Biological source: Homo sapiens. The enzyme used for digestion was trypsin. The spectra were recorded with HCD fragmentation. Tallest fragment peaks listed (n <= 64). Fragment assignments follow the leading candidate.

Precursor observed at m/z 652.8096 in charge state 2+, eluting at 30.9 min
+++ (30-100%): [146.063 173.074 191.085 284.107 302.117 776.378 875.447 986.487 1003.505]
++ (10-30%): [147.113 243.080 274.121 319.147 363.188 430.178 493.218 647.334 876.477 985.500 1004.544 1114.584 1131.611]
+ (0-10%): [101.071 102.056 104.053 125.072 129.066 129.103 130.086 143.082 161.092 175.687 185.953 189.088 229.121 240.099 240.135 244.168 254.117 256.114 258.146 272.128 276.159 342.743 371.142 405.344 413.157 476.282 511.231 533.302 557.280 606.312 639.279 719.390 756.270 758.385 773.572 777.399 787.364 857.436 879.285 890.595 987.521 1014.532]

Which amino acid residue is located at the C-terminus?
Lysine, K.

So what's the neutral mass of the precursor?
A neutral mass of 1303.605 Da follows from (m/z − 1.00728) × 2.

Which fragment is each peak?
y1 (147.113), y2 (276.159), y3 (363.188), y6 (647.334), y7 (776.378), y8 (875.447), y9 (1003.505), b2 (302.117), b3 (430.178), y1-H2O (129.103), y1-NH3 (130.086), y2-H2O (258.146), y8-H2O (857.436), y9-H2O (985.500), y9-NH3 (986.487), y10-H2O 2+ (557.280), b2-H2O (284.107), b4-H2O (511.231), a1 (146.063), a2 (274.121), int(VE) (229.121), immonium Q (101.071), immonium E (102.056), immonium M (104.053)

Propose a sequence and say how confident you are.
[+42.0106]-MQQVENGLSEK (prob. 99%)

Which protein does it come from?
Plasma serine protease inhibitor (SERPINA5, P05154), residues 275 to 285.

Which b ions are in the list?
b2 and b3.

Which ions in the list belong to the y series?
y1, y2, y3, y6, y7, y8 and y9.

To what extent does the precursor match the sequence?
The theoretical m/z is 652.8112, which gives an error of -2.4 ppm.